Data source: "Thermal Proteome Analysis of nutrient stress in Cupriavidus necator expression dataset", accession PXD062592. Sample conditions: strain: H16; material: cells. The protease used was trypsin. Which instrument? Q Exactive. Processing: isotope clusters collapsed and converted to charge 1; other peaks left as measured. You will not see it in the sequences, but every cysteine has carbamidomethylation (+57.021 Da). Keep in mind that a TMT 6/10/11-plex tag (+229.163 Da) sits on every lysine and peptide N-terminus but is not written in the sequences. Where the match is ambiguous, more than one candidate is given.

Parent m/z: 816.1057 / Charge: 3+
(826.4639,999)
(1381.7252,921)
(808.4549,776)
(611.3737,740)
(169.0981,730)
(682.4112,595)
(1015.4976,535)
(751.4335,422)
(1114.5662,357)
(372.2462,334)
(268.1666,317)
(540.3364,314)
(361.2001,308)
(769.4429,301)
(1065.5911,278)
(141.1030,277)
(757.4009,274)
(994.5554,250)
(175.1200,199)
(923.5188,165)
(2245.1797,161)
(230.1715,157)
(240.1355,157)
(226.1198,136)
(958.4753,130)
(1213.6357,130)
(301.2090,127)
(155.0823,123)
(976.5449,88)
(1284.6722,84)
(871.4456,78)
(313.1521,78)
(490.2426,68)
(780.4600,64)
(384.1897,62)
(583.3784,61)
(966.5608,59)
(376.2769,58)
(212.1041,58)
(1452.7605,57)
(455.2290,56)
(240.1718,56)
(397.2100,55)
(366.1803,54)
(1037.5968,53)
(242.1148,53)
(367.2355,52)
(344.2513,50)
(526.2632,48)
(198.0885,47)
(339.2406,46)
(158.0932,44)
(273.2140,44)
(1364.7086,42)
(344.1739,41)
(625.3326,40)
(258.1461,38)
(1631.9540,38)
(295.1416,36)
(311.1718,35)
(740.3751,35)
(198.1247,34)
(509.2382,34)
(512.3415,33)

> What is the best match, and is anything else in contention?
AAPAAASGPAAPAVVGSNPAVEWR - high

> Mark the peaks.
int(AP-CO) (141.1030), int(GP) (155.0823), y1-NH3 (158.0932), int(AP) (169.0981), y1 (175.1200), int(NP) (212.1041), int(GPA) (226.1198), tag ion (230.1715), int(APA) (240.1355), int(SGP) (242.1148), int(PAV) (268.1666), a1 (273.2140), b1 (301.2090), int(APAA) (311.1718), int(ASGP) (313.1521), y2-NH3 (344.1739), a2 (344.2513), y2 (361.2001), int(PAVV) (367.2355), b2 (372.2462), int(PAVE) (397.2100), int(PAAASG) (455.2290), y3 (490.2426), a4 (512.3415), b4 (540.3364), a5 (583.3784), b5 (611.3737), b6 (682.4112), y6-NH3 (740.3751), b7-H2O (751.4335), y6 (757.4009), b7 (769.4429), b8-H2O (808.4549), b8 (826.4639), y7 (871.4456), b9 (923.5188), y8 (958.4753), a10 (966.5608), b10-H2O (976.5449), b10 (994.5554), y9 (1015.4976), a11 (1037.5968), b11 (1065.5911), y10 (1114.5662), y11 (1213.6357), y12 (1284.6722), y13-NH3 (1364.7086), y13 (1381.7252), y14 (1452.7605)